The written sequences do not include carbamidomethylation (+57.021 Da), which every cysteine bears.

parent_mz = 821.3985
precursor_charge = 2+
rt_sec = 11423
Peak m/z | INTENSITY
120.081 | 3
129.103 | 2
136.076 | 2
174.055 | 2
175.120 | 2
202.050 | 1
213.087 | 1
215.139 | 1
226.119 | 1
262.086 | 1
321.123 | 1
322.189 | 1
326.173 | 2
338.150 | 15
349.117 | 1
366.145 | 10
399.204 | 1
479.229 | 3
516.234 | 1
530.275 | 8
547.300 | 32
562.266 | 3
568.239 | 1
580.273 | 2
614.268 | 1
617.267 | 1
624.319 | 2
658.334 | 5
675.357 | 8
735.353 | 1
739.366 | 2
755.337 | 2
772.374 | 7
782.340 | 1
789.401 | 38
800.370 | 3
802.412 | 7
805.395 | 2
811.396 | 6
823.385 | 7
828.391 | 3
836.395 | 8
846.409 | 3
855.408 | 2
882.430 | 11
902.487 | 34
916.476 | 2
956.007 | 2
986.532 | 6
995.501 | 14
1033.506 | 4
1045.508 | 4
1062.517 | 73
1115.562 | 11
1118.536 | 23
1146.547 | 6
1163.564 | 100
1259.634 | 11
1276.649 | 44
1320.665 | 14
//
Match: W(diox)FLTCINQPQFR
Confidence: probable, 90%
Mods: dioxidation on W1; Calculated mass: 1640.7769 Da; Error: +3.3 ppm; Share of listed intensity explained: 70%; Protein match: Elongation factor 1-gamma (EEF1G, P26641); Precursor neutral mass: 1640.782 Da; Stretches of unproven order: W1-F2, P9-Q10
Peak identities: 1163.56 is y_9 | 1062.52 is y_8 | 1276.65 is y_10 | 789.40 is y_6 | 902.49 is y_7 | 547.30 is y_4 | 338.15 is a_2 | 366.15 is b_2 | 675.36 is y_5 | 530.28 is y_4-NH3 | 772.37 is y_6-NH3 | 1146.55 is y_9-NH3 | 658.33 is y_5-NH3 | 562.27 is b_4-H2O | 479.23 is b_3 | 120.08 is imm. F | 175.12 is y_1 | 580.27 is b_4 | 262.09 is internal TC | 322.19 is y_2 | 215.14 is internal LT | 226.12 is internal QP

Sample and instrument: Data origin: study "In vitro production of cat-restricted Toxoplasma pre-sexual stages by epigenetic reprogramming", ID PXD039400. The study's record names Homo sapiens and Toxoplasma gondii RH. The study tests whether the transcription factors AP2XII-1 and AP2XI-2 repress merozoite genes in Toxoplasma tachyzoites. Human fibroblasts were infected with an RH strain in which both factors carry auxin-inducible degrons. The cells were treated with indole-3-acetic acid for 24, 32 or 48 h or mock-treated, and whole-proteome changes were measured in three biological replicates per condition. Conditions of this sample: strain: RH AP2XII-1 mAID / AP2XI-2 mAID; material: infected human foreskin fibroblast cells; genotype: AP2XII-1 and AP2XI-2 conditional double knockdown (auxin-inducible degron); treatment: indole-3-acetic acid (AP2 depletion); time: 48 h; medium: DMEM with 10% fetal bovine serum. Digestion: trypsin. Instrument: Q Exactive HF.